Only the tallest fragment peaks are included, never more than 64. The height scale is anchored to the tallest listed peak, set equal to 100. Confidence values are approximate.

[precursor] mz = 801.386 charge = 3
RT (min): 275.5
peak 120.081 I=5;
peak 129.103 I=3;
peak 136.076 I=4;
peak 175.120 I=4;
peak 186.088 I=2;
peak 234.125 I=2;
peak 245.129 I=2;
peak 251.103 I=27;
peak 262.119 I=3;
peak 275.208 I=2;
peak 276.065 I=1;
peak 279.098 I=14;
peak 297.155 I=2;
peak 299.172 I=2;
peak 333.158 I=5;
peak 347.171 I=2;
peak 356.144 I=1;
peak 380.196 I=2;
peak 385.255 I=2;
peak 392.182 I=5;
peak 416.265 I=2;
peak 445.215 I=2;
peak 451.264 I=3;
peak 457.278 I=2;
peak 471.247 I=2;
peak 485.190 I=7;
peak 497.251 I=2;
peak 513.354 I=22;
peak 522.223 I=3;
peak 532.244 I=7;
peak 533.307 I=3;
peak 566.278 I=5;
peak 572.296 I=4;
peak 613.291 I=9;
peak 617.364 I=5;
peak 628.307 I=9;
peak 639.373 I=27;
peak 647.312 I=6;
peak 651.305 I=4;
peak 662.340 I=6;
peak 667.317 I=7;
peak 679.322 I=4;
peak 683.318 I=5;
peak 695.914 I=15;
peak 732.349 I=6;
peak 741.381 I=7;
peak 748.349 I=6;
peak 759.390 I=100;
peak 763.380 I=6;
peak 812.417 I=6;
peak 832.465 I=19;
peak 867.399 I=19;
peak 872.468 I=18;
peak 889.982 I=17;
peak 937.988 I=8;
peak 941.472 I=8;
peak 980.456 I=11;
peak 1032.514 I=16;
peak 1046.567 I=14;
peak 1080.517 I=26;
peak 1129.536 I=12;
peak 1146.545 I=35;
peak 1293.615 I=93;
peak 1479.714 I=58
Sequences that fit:
#1 DYLANFAQSVFNC[Carbamidomethyl]LPEEEKK - 0.99
Modified residues: carbamidomethylation on C13
Monoisotopic mass: 2401.1260 Da
Explained intensity: 60%
Bond coverage: 10 of 19
Neutral mass: 2401.136 Da
What each peak is: Imm-F 120.081 | y1-H2O 129.103 | Imm-Y 136.076 | internal AN 186.088 | internal NF-CO 234.125 | a2 251.103 | internal NF 262.119 | y2 275.208 | b2 279.098 | internal LAN 299.172 | internal ANF 333.158 | internal FAQ 347.171 | internal PEE 356.144 | y6++ 380.196 | b3 392.182 | b4-H2O 445.215 | internal PEEE 485.190 | y10++ 647.312 | y5 662.340 | y6-H2O 741.381 | y6 759.390 | y7 872.468 | y8 1032.514 | y9-NH3 1129.536 | y9 1146.545 | y10 1293.615 | y12 1479.714

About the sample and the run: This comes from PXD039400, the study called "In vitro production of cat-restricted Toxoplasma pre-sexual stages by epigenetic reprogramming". The study's record names Homo sapiens and Toxoplasma gondii RH. Conditions of this sample: strain: RH AP2XII-1 mAID / AP2XI-2 mAID; material: infected human foreskin fibroblast cells; genotype: AP2XII-1 and AP2XI-2 conditional double knockdown (auxin-inducible degron); treatment: indole-3-acetic acid (AP2 depletion); time: 48 h; medium: DMEM with 10% fetal bovine serum. The protein sample was treated with trypsin for digestion. Which instrument? Q Exactive HF.